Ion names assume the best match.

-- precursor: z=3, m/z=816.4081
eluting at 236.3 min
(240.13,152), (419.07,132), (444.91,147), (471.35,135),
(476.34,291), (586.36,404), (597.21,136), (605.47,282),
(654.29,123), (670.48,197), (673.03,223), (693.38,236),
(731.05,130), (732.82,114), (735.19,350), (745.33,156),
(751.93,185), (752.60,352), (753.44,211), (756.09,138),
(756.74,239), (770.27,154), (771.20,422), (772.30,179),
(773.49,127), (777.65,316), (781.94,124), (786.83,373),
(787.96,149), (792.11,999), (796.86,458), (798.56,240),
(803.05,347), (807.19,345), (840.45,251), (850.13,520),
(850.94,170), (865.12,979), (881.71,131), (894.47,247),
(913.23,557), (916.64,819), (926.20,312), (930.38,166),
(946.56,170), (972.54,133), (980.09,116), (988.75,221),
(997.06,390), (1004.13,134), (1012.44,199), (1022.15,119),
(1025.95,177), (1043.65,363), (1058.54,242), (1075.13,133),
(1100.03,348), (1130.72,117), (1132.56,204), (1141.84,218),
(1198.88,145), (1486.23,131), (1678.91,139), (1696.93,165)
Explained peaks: 476.34 y4 | 605.47 y5 | 654.29 y11 2+ | 670.48 b7 | 735.19 b15 2+ | 752.60 y6 | 753.44 y6 isotope | 792.11 b16 2+ | 796.86 y14 2+ | 913.23 b18-H2O 2+ or b10 | 1012.44 b11 | 1058.54 y20-H2O 2+
Candidates, best first:
- LAEAGVEADGVEVDNILFELESK	very likely
Modified residues: none
Error: -3.7 ppm
Bond coverage: 9 of 22
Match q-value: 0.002
Measured neutral mass: 2446.202 Da
Order taken from the database: L1-E7, A8-D9, G10-V11, V13-N15, L20-K23

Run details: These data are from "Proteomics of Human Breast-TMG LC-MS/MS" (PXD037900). Sample details: organism: Homo sapiens; material: decellularized breast tissue extracellular matrix; method: nanoLC-MS/MS, LTQ-Orbitrap Elite. Proteolysis: trypsin. The spectra were recorded with CID fragmentation. Fragments were measured at unit resolution, so match them within 0.5 m/z.